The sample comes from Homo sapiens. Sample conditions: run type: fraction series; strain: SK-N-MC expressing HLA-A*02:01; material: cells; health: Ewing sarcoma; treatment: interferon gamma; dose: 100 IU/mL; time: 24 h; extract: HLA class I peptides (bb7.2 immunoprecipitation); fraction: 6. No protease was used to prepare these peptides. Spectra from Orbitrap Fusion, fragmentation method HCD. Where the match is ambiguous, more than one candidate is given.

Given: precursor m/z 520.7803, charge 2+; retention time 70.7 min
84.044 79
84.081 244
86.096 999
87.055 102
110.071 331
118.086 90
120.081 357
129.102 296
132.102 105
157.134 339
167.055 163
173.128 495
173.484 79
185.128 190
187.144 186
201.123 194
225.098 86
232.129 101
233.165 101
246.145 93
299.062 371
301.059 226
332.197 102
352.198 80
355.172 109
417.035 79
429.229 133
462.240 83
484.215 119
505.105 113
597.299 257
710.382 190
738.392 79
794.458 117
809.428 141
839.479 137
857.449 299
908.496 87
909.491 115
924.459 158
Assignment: TISHWLANV
Certainty: very likely, 90%
PTMs: none
Chemical formula: C48H73N13O13
Error: +0.9 ppm
Bonds covered: 3 of 8
Peak annotations: immonium L/I (86.096) | immonium N (87.055) | immonium H (110.071) | y1 (118.086) | a2 (187.144) | y2 (232.129) | b8++ (462.240) | b6 (738.392) | b7 (809.428)
Looks chimeric with: ALFLLEHQA (2+), giving b2 (185.128) | b3 (332.197) | y3 (355.172) | y4 (484.215) | y5 (597.299) | y6 (710.382) | y7 (857.449)